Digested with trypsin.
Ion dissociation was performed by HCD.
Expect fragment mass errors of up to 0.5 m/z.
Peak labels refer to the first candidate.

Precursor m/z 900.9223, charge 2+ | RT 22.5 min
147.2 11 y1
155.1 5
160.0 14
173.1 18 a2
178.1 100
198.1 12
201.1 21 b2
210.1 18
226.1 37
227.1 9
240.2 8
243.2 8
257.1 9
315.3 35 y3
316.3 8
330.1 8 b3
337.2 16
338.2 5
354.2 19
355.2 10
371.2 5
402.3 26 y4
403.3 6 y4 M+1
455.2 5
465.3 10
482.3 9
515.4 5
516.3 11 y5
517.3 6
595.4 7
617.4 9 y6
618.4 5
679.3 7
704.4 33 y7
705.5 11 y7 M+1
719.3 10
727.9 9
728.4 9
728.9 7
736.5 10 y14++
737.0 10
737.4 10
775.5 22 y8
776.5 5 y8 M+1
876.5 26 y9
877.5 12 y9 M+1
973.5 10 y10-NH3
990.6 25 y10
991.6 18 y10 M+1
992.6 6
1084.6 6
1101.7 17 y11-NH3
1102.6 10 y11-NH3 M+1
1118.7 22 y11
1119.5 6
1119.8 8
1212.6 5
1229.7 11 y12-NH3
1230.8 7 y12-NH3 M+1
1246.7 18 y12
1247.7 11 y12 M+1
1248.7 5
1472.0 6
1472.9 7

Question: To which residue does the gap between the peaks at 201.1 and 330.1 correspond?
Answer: The two peaks differ by 129.0; this matches glutamate (E), residue mass 129.0.

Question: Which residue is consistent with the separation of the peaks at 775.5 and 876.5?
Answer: A difference of 101.0 is observed; it matches threonine (T), residue mass 101.0.

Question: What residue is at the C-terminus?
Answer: K (lysine).

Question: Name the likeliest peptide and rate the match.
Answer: {"AEEPQQQNTASTNSPAK": 0.99}

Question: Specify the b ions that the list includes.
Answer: b2 and b3.

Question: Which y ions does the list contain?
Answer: y1, y3, y4, y5, y6, y7, y8, y9, y10, y11, y12 and y14.

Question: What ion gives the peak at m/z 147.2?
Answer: The ion y1 accounts for m/z 147.2: the last residue (K), charge 1+.